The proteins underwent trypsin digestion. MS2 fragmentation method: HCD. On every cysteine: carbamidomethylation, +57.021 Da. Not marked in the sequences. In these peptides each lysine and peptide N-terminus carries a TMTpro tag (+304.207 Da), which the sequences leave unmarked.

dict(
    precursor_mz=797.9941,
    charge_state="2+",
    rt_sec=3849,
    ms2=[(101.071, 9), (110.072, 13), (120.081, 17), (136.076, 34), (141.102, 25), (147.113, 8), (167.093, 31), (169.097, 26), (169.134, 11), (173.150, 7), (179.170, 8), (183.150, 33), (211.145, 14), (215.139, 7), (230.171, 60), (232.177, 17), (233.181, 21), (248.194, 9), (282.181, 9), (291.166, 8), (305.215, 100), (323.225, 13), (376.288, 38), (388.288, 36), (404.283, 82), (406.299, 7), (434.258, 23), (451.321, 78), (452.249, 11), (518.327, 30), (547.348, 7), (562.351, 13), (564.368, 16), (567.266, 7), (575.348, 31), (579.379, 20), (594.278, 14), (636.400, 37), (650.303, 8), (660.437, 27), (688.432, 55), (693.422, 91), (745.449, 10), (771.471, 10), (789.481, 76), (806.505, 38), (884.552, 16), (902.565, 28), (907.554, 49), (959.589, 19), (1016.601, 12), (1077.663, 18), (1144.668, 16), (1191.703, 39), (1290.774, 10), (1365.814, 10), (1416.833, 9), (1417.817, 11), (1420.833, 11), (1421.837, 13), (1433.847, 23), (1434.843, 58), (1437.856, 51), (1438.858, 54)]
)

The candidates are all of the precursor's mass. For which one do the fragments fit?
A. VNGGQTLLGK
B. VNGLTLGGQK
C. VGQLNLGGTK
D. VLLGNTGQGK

The answer is B, VNGLTLGGQK.

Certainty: 99%
Peak assignments:
  451.32 y1
  579.38 y2
  636.40 y3
  693.42 y4
  806.51 y5
  907.55 y6
  1077.66 y8
  1191.70 y9
  404.28 b1
  518.33 b2
  575.35 b3
  688.43 b4
  789.48 b5
  902.57 b6
  959.59 b7
  1016.60 b8
  1144.67 b9
  562.35 y2-NH3
  771.47 b5-H2O
  884.55 b6-H2O
  376.29 a1
  547.35 a3
  660.44 a4
  215.14 int. LT
  101.07 Imm-Q
  305.22 tag ion